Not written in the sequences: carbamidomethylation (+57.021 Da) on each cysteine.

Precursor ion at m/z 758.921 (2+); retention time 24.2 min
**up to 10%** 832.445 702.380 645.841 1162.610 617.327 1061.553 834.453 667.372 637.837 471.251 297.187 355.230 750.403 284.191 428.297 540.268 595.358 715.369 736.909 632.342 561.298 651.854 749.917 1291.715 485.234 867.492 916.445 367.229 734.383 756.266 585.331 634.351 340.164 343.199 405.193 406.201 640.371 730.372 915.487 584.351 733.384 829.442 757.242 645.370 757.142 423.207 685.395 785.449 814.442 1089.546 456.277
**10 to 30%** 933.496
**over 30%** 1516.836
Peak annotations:
343.199 → internal LGAT
355.230 → b4
405.193 → y3
456.277 → b5
561.298 → y4
584.351 → b6
617.327 → y11++
632.342 → y5
645.841 → y12++
667.372 → b7-H2O
685.395 → b7
702.380 → y13++
715.369 → y6-H2O
733.384 → y6
749.917 → p-H2O++
750.403 → p-NH3++
814.442 → y7-H2O
832.445 → y7
867.492 → b9-H2O
915.487 → y8-H2O
933.496 → y8
1061.553 → y9
1162.610 → y10
1516.836 → p
Peptide: LLGATQTVTAREEK, 0.99
Modifications: none
Molecular formula: C64H113N19O23
Theoretical neutral mass: 1515.8257 Da

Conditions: The sample material stems from Flavobacterium johnsoniae. Sample conditions: medium: CYE medium. Digestion: trypsin. Data acquired on timsTOF Pro.